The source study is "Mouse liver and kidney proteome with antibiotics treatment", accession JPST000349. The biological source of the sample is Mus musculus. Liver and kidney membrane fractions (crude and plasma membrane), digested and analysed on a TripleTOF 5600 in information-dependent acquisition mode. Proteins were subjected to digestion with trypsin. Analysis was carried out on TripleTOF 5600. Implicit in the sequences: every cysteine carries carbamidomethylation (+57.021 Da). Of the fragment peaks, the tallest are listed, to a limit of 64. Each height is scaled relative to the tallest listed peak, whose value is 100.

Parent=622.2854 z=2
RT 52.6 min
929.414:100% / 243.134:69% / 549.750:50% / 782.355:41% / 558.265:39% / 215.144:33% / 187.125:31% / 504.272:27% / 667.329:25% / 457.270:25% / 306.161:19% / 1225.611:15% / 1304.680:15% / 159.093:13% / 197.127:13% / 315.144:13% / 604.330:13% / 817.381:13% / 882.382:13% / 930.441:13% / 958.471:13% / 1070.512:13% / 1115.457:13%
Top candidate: GAWFDYDLEK - 0.99
Modifications: none; Elemental formula: C59H78N12O18; Theoretical neutral mass: 1242.5557 Da; Intensity explained: 61%; Source protein: Trehalase (Treh, Q9JLT2); Position in protein: 394-403; Organism: Mus musculus
Annotation: 159.093 W immonium | 243.134 int(LE) | 315.144 b3 | 504.272 y4 | 549.750 y8-NH3(2+) | 558.265 y8(2+) | 667.329 y5 | 782.355 y6 | 929.414 y7